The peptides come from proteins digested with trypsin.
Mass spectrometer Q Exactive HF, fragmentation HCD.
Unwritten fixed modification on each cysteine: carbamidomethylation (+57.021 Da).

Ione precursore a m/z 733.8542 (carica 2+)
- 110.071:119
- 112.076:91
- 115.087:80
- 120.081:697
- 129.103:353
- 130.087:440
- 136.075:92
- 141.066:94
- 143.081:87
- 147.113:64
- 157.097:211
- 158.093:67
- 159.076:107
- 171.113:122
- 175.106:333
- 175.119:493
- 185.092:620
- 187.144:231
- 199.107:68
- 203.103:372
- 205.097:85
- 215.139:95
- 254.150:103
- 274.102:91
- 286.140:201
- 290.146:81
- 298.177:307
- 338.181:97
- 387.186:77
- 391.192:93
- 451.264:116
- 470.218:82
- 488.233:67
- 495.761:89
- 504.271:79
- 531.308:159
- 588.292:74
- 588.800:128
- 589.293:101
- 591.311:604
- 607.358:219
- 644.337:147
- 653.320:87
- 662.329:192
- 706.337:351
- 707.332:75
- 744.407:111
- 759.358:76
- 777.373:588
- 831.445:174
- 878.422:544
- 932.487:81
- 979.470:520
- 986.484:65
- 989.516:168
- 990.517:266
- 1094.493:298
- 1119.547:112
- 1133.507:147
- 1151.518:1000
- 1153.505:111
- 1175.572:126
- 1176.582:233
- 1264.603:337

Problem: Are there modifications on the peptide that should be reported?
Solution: No modification to report.

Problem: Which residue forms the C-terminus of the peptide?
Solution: Arginine, symbol R.

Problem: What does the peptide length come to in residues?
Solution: The peptide has 14 residues.

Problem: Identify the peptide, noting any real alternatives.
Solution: TTLGDTTADSLTDR (prob. 99%)

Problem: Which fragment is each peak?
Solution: 175.119 is y_1+, 290.146 is y_2+, 391.192 is y_3+, 591.311 is y_5+, 706.337 is y_6+, 777.373 is y_7+, 878.422 is y_8+, 979.470 is y_9+, 1094.493 is y_10+, 1151.518 is y_11+, 1264.603 is y_12+, 203.103 is b_2+, 488.233 is b_5+, 158.093 is y_1-NH3+, 759.358 is y_7-H2O+, 1133.507 is y_11-H2O+, 185.092 is b_2-H2O+, 298.177 is b_3-H2O+, 175.106 is a_2+, 171.113 is internal-LG, 187.144 is internal-TL-CO, 215.139 is internal-TL, 274.102 is internal-GDT, 286.140 is internal-LGD, 387.186 is internal-TLGD